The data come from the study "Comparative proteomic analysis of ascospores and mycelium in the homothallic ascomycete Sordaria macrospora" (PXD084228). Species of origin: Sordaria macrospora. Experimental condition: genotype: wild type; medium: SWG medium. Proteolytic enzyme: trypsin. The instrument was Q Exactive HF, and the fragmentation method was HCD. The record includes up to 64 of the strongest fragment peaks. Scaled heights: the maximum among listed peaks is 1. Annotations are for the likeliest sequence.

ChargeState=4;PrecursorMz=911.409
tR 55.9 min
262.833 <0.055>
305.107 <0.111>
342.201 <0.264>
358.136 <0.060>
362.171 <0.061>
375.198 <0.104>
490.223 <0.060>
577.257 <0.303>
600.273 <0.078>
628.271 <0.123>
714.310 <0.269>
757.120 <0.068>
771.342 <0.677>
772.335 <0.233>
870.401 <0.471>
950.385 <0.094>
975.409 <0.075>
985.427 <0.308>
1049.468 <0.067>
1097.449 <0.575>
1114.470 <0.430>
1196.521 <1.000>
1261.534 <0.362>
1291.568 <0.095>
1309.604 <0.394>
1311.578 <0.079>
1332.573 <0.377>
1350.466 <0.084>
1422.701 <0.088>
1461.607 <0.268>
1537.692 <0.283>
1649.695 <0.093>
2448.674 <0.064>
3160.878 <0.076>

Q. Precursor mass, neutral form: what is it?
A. From (m/z − 1.00728) × 4 we get 3641.607 Da.

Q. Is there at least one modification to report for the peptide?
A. No, none.

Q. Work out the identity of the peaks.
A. 375.198: y3 +EAR, 490.223: y4 +D, 577.257: y5 +S, 714.310: y6 +H, 771.342: y7 +G, 870.401: y8 +V, 985.427: y9 +D, 1114.470: y10 +E, 1261.534: y11 +F, 1332.573: y12 +A, 1461.607: y13 +E, 1649.695: y15 +ST, 975.409: y18++ +GQD, 362.171: b3 +FVD, 628.271: b5 +EH, 1097.449: b10, 1196.521: b11 +V, 1309.604: b12 +L, 1422.701: b13 +L, 1537.692: b14 +D, 950.385: b9-H2O, 600.273: a5, 342.201: internal-EVL, 358.136: internal-GGQD

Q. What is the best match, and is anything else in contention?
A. {"FVDEHPGGEEVLLDVGGQDSTEAFEDVGHSDEAR": "99%"}

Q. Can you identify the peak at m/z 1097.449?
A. The peak at m/z 1097.449 is assigned to b10, which represents the first 10 residues (FVDEHPGGEE), charge 1+.

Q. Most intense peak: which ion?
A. The ion observed at m/z 1196.521 is b11. It represents the first 11 residues (FVDEHPGGEEV), charge 1+.